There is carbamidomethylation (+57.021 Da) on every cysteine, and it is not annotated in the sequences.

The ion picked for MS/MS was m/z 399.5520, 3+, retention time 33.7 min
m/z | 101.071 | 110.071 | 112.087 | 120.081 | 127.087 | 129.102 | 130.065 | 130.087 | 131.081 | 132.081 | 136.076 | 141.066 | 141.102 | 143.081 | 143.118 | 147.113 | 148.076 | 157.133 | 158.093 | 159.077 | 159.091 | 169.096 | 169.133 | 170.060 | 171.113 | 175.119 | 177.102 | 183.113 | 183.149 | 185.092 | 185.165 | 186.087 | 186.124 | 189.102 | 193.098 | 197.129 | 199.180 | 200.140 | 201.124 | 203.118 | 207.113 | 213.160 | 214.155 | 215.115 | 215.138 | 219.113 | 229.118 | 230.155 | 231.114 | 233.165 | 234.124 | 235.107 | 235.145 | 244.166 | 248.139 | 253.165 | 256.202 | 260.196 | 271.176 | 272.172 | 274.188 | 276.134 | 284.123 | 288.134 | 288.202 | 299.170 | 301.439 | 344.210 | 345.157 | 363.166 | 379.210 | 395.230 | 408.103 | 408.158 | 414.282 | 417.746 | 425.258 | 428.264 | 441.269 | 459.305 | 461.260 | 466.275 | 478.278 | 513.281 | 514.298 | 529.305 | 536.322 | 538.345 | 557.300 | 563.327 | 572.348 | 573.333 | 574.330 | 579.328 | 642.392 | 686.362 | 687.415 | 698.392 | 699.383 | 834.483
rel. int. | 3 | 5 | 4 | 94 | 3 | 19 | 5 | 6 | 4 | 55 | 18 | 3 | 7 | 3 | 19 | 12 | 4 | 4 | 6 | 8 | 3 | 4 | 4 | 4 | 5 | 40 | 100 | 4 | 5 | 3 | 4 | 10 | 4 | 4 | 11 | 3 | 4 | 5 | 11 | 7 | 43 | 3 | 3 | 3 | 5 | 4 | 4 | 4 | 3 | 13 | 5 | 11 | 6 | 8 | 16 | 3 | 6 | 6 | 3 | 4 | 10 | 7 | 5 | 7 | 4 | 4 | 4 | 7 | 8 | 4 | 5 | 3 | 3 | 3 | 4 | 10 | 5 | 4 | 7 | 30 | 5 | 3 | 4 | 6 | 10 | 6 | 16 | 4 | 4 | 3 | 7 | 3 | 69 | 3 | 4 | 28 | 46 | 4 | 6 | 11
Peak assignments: no assignments
Proposed peptide: unassigned
Neutral mass: 1195.634 Da

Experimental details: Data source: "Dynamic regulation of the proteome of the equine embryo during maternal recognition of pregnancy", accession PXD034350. Sample: Equus caballus. Sample conditions: material: embryo (conceptus). Enzyme: trypsin. Tandem mass spectra were obtained on Q Exactive HF by means of HCD fragmentation.